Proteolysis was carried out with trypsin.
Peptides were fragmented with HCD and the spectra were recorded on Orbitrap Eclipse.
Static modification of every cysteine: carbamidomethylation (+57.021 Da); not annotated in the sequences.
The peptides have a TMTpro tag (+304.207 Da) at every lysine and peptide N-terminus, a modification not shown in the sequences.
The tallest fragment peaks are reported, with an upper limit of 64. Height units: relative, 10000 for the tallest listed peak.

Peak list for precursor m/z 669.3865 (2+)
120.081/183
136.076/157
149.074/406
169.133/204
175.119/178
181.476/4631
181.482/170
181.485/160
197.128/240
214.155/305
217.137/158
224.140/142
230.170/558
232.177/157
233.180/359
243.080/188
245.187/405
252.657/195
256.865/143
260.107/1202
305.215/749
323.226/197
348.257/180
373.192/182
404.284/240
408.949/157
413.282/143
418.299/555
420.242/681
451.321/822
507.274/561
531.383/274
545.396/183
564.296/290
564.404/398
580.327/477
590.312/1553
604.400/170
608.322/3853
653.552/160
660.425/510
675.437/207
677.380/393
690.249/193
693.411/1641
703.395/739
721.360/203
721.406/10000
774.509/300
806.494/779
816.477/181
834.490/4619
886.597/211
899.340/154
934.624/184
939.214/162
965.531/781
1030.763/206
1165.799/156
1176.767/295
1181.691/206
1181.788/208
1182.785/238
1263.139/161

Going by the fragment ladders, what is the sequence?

The precursor has m/z 669.3865 and charge 2+, which gives a neutral mass of 1336.758 Da.

b ions, from the N-terminus, starting at a proton (1.007):
b1 420.242: +419.235 = D with the terminal +304.21
b2 507.274: +87.032 = S
b3 608.322: +101.048 = T
b4 721.406: +113.084 = L/I
b5 834.490: +113.084 = L/I
b6 965.531: +131.041 = M
Going from the last b ion to the whole peptide (MH+ minus water): 354.22 = a stretch that the mass alone does not identify

That gives DSTLLM[gap 354.22]; these steps do not settle the rest. L is written for L/I.

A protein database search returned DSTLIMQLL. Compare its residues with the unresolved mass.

QLL accounts for the 354.22 gap (calc. 354.227).
Its calculated mass is 1336.760 Da, and the precursor gives 1336.758.

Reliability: secure, 99%
Assignments:
245.19: y2
260.11: internal MQ
305.22: intact tag
373.19: internal IMQ
420.24: b1
507.27: b2
580.33: a3
590.31: b3-18
608.32: b3
693.41: a4
703.40: b4-18
721.41: b4
806.49: a5
816.48: b5-18
834.49: b5
965.53: b6